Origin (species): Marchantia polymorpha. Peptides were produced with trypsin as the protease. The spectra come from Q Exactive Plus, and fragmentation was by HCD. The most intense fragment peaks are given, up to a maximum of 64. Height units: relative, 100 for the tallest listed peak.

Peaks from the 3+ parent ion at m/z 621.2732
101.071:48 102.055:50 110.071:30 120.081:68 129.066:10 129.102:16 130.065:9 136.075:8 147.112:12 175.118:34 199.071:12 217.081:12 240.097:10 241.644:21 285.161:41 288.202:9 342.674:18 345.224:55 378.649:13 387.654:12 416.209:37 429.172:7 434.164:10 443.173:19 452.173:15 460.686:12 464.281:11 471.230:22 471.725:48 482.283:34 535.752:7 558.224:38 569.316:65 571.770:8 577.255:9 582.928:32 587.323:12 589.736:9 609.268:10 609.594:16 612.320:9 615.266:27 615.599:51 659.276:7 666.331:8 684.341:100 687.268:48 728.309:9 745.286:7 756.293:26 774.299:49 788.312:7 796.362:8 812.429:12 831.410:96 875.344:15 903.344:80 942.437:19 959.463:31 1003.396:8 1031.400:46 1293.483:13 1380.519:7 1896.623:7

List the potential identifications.
DGRNDESEQFDSHGLR, high, 99%

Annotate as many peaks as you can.
- 175.118: y1+
- 288.202: y2+
- 345.224: y3+
- 482.283: y4+
- 241.644: y4++
- 569.316: y5+
- 285.161: y5++
- 684.341: y6+
- 342.674: y6++
- 831.410: y7+
- 416.209: y7++
- 959.463: y8+
- 582.928: y15+++
- 558.224: b5+
- 687.268: b6+
- 774.299: b7+
- 387.654: b7++
- 903.344: b8+
- 452.173: b8++
- 1031.400: b9+
- 589.736: b10++
- 1293.483: b11+
- 1380.519: b12+
- 666.331: y6-H2O+
- 942.437: y8-NH3+
- 471.230: y8-H2O++
- 471.725: y8-NH3++
- 535.752: y9-H2O++
- 756.293: b7-H2O+
- 378.649: b7-H2O++
- 443.173: b8-H2O++
- 659.276: a6+
- 875.344: a8+
- 615.266: precursor-H2O+++
- 615.599: precursor-NH3+++
- 199.071: int. ES-H2O
- 217.081: int. ES
- 101.071: immonium Q
- 102.055: immonium E
- 110.071: immonium H
- 120.081: immonium F